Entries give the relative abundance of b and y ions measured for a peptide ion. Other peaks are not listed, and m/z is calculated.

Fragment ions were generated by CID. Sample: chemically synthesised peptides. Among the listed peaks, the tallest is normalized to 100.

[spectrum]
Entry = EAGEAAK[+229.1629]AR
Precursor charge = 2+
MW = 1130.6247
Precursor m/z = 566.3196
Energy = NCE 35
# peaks
175.119 (rel. 12.0) [y1]
201.087 (rel. 4.0) [b2]
246.156 (rel. 4.0) [y2]
258.108 (rel. 11.0) [b3]
337.729 (rel. 7.0) [y4++]
373.248 (rel. 84.0) [y5++]
387.151 (rel. 3.0) [b4]
437.769 (rel. 8.0) [y6++]
443.745 (rel. 3.0) [b7++]
458.188 (rel. 4.0) [b5]
466.280 (rel. 33.0) [y7++]
479.264 (rel. 5.0) [b8++]
501.798 (rel. 100.0) [y8++]
529.225 (rel. 3.0) [b6]
603.414 (rel. 6.0) [y3]
674.451 (rel. 11.0) [y4]
745.488 (rel. 14.0) [y5]
874.531 (rel. 2.0) [y6]
886.483 (rel. 11.0) [b7]
931.552 (rel. 9.0) [y7]
957.520 (rel. 32.0) [b8]

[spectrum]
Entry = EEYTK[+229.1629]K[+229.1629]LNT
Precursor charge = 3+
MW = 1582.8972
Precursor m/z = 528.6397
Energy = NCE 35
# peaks
234.108 (rel. 16.9) [y2]
259.092 (rel. 6.0) [b2]
347.193 (rel. 9.6) [y3]
422.156 (rel. 4.8) [b3]
440.734 (rel. 8.4) [b5++]
581.882 (rel. 22.9) [y6++]
619.363 (rel. 49.4) [b6++]
663.413 (rel. 38.5) [y7++]
675.905 (rel. 100.0) [b7++]
704.450 (rel. 25.3) [y4]
727.935 (rel. 8.4) [y8++]
732.927 (rel. 6.0) [b8++]

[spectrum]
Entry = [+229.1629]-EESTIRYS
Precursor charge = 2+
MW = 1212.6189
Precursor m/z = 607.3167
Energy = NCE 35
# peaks
269.113 (rel. 4.0) [y2]
320.177 (rel. 5.0) [y5++]
359.213 (rel. 9.0) [b1]
363.693 (rel. 2.0) [y6++]
425.214 (rel. 3.0) [y3]
473.264 (rel. 100.0) [b6++]
488.255 (rel. 20.0) [b2]
538.298 (rel. 6.0) [y4]
554.795 (rel. 29.0) [b7++]
575.287 (rel. 27.0) [b3]
639.346 (rel. 4.0) [y5]
676.335 (rel. 19.0) [b4]
726.378 (rel. 19.0) [y6]
789.419 (rel. 14.0) [b5]
855.421 (rel. 14.0) [y7]
945.520 (rel. 2.0) [b6]

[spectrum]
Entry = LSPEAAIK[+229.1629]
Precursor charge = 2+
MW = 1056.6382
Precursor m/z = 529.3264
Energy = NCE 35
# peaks
298.176 (rel. 1.0) [b3]
376.276 (rel. 20.0) [y1]
427.219 (rel. 1.0) [b4]
429.268 (rel. 100.0) [y6++]
472.784 (rel. 3.0) [y7++]
489.360 (rel. 12.0) [y2]
498.256 (rel. 8.0) [b5]
560.397 (rel. 8.0) [y3]
569.293 (rel. 9.0) [b6]
631.434 (rel. 3.0) [y4]
682.377 (rel. 11.0) [b7]
857.529 (rel. 1.0) [y6]

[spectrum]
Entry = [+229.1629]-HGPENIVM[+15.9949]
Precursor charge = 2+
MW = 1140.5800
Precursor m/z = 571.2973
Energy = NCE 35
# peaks
166.053 (rel. 3.0) [y1]
265.122 (rel. 15.0) [y2]
367.229 (rel. 5.0) [b1]
378.206 (rel. 2.0) [y3]
382.698 (rel. 17.0) [b5++]
424.251 (rel. 3.0) [b2]
439.240 (rel. 100.0) [b6++]
488.774 (rel. 61.0) [b7++]
492.249 (rel. 2.0) [y4]
521.303 (rel. 3.0) [b3]
650.346 (rel. 4.0) [b4]
718.344 (rel. 1.0) [y6]
764.389 (rel. 6.0) [b5]
775.365 (rel. 5.0) [y7]
877.473 (rel. 31.0) [b6]
976.541 (rel. 26.0) [b7]

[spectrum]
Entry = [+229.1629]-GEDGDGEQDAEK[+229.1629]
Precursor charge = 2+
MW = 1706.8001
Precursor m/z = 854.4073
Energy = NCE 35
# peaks
287.192 (rel. 2.0) [b1]
376.276 (rel. 24.0) [y1]
416.234 (rel. 13.0) [b2]
474.745 (rel. 5.0) [y6++]
503.256 (rel. 1.0) [y7++]
505.318 (rel. 5.0) [y2]
531.261 (rel. 84.0) [b3]
576.355 (rel. 70.0) [y3]
588.283 (rel. 3.0) [b4]
589.280 (rel. 2.0) [y9++]
646.794 (rel. 1.0) [y10++]
691.382 (rel. 10.0) [y4]
703.310 (rel. 100.0) [b5]
711.315 (rel. 2.0) [y11++]
760.331 (rel. 7.0) [b6]
819.441 (rel. 24.0) [y5]
889.374 (rel. 9.0) [b7]
948.484 (rel. 4.0) [y6]
1005.505 (rel. 85.0) [y7]
1017.432 (rel. 6.0) [b8]
1120.532 (rel. 3.0) [y8]
1132.459 (rel. 55.0) [b9]
1177.553 (rel. 68.0) [y9]
1203.496 (rel. 5.0) [b10]
1292.580 (rel. 6.0) [y10]
1332.539 (rel. 15.0) [b11]

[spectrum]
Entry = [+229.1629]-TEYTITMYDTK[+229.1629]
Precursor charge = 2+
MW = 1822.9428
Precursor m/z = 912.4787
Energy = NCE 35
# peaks
331.218 (rel. 6.0) [b1]
376.276 (rel. 9.0) [y1]
460.260 (rel. 24.0) [b2]
477.323 (rel. 100.0) [y2]
592.350 (rel. 13.0) [y3]
623.324 (rel. 19.0) [b3]
724.371 (rel. 29.0) [b4]
755.414 (rel. 27.0) [y4]
837.456 (rel. 32.0) [b5]
886.454 (rel. 26.0) [y5]
938.503 (rel. 20.0) [b6]
987.502 (rel. 53.0) [y6]
1069.544 (rel. 13.0) [b7]
1100.586 (rel. 21.0) [y7]
1201.634 (rel. 22.0) [y8]
1232.607 (rel. 12.0) [b8]
1347.634 (rel. 78.0) [b9]
1364.697 (rel. 21.0) [y9]
1448.682 (rel. 4.0) [b10]
1493.740 (rel. 10.0) [y10]

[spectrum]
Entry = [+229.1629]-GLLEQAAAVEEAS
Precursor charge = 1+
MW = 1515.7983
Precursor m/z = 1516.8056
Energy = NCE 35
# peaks
513.360 (rel. 8.0) [b3]
642.402 (rel. 26.0) [b4]
770.461 (rel. 42.0) [b5]
841.498 (rel. 54.0) [b6]
912.535 (rel. 77.0) [b7]
983.572 (rel. 100.0) [b8]
1082.641 (rel. 91.0) [b9]
1211.683 (rel. 52.0) [b10]
1340.726 (rel. 65.0) [b11]
1411.763 (rel. 57.0) [b12]

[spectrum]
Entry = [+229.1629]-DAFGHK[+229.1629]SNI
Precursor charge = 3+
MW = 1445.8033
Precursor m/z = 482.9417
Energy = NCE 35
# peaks
345.197 (rel. 33.3) [b1]
379.195 (rel. 100.0) [b5++]
414.250 (rel. 33.3) [y5++]
416.234 (rel. 22.2) [b2]
442.761 (rel. 11.1) [y6++]
551.814 (rel. 22.2) [y8++]
557.824 (rel. 77.8) [b6++]
563.303 (rel. 33.3) [b3]
601.340 (rel. 22.2) [b7++]
620.324 (rel. 88.9) [b4]
658.362 (rel. 33.3) [b8++]
690.435 (rel. 44.4) [y4]